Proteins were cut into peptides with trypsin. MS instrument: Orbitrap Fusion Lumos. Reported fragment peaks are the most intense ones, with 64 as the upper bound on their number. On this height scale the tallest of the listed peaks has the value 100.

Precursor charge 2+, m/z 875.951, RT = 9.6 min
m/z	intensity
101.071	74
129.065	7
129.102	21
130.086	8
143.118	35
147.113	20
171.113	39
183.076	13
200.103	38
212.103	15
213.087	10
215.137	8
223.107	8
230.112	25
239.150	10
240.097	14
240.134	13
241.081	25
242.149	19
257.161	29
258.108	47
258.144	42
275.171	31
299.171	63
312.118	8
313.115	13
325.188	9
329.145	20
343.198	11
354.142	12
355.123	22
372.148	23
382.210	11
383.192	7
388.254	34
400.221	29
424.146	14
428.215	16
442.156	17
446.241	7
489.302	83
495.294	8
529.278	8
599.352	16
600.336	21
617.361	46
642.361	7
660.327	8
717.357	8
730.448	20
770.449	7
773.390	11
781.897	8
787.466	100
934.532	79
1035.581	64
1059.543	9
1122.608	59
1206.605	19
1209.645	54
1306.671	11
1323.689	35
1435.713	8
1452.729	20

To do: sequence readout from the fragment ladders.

The 2+ precursor ion, m/z 875.951, has neutral mass 1749.887 Da.

For the y series, read from the C-terminus and start from water plus a proton (19.018):
y1 147.113: +128.095 = K
y2 275.171: +128.058 = Q
y3 388.254: +113.083 = L/I
y4 489.302: +101.048 = T
y5 617.361: +128.059 = Q
y6 730.448: +113.087 = L/I
y7 787.466: +57.018 = G
y8 934.532: +147.066 = F
y9 1035.581: +101.049 = T
y10 1122.608: +87.027 = S
y11 1209.645: +87.037 = S
y12 1323.689: +114.044 = N
y13 1452.729: +129.040 = E
End of the y ladder to MH+: 298.17 = a gap of unknown composition

b ladder, starting at 1.007 for a proton, read from the N-terminus:
b2 171.113: +170.106 = possibly A + V, or G + L/I (order not shown)
b3 299.171: +128.058 = Q
b4 428.215: +129.044 = E

That gives [170.106 Da]QENSSTFGLQTLQK; these steps do not settle the rest. I and L are not distinguished.

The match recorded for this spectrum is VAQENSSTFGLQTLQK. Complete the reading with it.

VA accounts for the 170.106 gap (calc. 170.106).
Total: 1749.890 Da calculated, 1749.887 Da from the precursor.

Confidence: very high, 99%
Labelled peaks: 101.071 (Imm-Q); 129.102 (y1-H2O); 130.086 (y1-NH3); 143.118 (a2); 147.113 (y1); 171.113 (b2); 200.103 (int(AQ)); 212.103 (int(QT-H2O)); 215.137 (int(TL)); 230.112 (int(QT)); 240.097 (int(QE-H2O)); 242.149 (int(LQ)); 257.161 (y2-H2O); 258.108 (int(QE)); 258.144 (y2-NH3); 275.171 (y2); 299.171 (b3); 325.188 (int(LQT-H2O)); 329.145 (int(AQE)); 343.198 (int(LQT)); 354.142 (int(QEN-H2O)); 372.148 (int(QEN)); 388.254 (y3); 400.221 (a4); 428.215 (b4); 446.241 (int(FGLQ)); 489.302 (y4); 599.352 (y5-H2O); 600.336 (y5-NH3); 617.361 (y5); 730.448 (y6); 781.897 (y14-H2O²⁺); 787.466 (y7); 934.532 (y8); 1035.581 (y9); 1122.608 (y10); 1209.645 (y11); 1306.671 (y12-NH3); 1323.689 (y12); 1435.713 (y13-NH3); 1452.729 (y13)